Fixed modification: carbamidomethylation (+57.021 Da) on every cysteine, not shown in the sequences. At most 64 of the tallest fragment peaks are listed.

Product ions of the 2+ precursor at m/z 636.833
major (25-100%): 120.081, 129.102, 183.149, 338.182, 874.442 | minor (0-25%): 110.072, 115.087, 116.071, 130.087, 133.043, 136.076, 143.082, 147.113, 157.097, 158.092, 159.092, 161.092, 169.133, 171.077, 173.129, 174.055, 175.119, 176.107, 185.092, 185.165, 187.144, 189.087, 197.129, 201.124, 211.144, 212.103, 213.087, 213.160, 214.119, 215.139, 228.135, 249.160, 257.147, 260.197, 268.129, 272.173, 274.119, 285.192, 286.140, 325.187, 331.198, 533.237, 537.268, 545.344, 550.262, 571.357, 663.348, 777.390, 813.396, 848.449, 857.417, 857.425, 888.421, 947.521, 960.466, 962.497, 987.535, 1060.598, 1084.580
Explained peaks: y_1+ = 175.119 | y_2+ = 338.182 | y_4+ = 550.262 | y_5+ = 663.348 | y_6+ = 777.390 | y_7+ = 874.442 | y_8+ = 987.535 | y_9+ = 1084.580 | b_2+ = 189.087 | b_3+ = 286.140 | y_1-NH3+ = 158.092 | y_4-NH3+ = 533.237 | y_7-NH3+ = 857.417 | b_2-H2O+ = 171.077 | b_3-H2O+ = 268.129 | a_2+ = 161.092 | int. SP-CO = 157.097 | int. PL-CO = 183.149 | int. SP = 185.092 | int. PL = 211.144 | int. PN = 212.103 | int. PD = 213.087 | int. NL = 228.135 | int. LPN = 325.187 | int. PNLPD = 537.268 | immonium Y = 136.076
Top candidate: TSPLPNLPDYR (prob. 99%)
Elemental formula: C57H89N15O18
Share of listed intensity explained: 60%
Precursor neutral mass: 1271.651 Da
Residues whose order the peaks leave open: T1-S2, P8-D9

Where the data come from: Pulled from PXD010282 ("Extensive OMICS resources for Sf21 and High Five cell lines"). Species listed for the study: Spodoptera frugiperda and Trichoplusia ni. Sample conditions: strain: Sf21; material: cells; extract: tryptic peptides, high pH reversed-phase prefractionated; method: MaxQuant Andromeda peak list, HCD FTMS. Enzymatic digestion was performed using trypsin. Peaks come from MaxQuant's processed lists, in which most multiply charged fragments are given as 1+.